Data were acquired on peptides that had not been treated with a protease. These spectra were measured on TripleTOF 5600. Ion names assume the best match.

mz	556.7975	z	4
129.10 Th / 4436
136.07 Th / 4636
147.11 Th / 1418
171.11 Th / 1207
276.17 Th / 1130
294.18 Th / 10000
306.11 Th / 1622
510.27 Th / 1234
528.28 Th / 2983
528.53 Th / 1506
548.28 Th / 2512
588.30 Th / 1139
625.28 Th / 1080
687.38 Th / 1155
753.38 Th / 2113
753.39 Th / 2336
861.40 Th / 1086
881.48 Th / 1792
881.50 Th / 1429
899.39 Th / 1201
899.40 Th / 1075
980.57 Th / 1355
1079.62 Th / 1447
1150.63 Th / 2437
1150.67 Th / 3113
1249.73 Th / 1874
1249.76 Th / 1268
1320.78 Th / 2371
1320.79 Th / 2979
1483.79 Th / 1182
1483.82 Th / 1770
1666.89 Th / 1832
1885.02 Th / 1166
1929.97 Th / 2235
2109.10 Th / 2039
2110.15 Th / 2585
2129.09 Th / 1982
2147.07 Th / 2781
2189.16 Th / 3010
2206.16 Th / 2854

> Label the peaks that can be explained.
129.10,y1-18
136.07,Y immonium
147.11,y1
171.11,int AV
276.17,y2-18
294.18,y2
510.27,y4
528.28,y18^4+
528.53,y18^4+ isotope
625.28,y5
753.38,y6
881.48,y7
980.57,y8
1079.62,y9
1150.63,y10
1249.73,y11
1320.78,y12
1483.82,y13
1885.02,y16
2110.15,y18

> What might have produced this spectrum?
NPQTHYYAVAVVKKDTDFK - 99%